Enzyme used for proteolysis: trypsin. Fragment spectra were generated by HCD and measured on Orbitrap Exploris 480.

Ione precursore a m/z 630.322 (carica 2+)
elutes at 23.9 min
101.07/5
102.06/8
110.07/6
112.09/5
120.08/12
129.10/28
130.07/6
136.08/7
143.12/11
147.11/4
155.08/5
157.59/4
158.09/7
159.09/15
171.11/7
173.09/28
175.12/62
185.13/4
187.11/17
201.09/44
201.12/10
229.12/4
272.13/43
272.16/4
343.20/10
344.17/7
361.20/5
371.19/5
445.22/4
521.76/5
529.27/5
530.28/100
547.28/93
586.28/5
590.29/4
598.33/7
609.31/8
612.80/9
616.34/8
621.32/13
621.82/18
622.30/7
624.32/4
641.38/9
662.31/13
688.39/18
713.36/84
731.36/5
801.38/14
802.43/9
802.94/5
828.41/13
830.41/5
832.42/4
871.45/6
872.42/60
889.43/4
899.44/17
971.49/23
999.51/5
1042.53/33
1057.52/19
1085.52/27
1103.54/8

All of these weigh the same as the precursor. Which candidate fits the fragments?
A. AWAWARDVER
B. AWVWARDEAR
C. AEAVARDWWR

C

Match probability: 0.99
Annotated peaks:
* 102.06 = E immonium
* 112.09 = R-NH3 immonium
* 143.12 = AV-CO internal
* 158.09 = y1-NH3
* 159.09 = W immonium
* 171.11 = AV internal
* 173.09 = a2
* 175.12 = y1
* 201.09 = b2
* 272.13 = b3
* 343.20 = a4
* 344.17 = y2-NH3
* 361.20 = y2
* 371.19 = b4
* 445.22 = y6^2
* 529.27 = y3-H2O
* 530.28 = y8^2
* 547.28 = y3
* 586.28 = y9-NH3^2
* 598.33 = b6
* 621.32 = parent-H2O^2
* 621.82 = parent-H2O^2 13C
* 662.31 = y4
* 713.36 = b7
* 801.38 = y5-NH3
* 871.45 = a8
* 872.42 = y6-NH3
* 899.44 = b8
* 971.49 = y7-NH3
* 1042.53 = y8-NH3
* 1085.52 = b9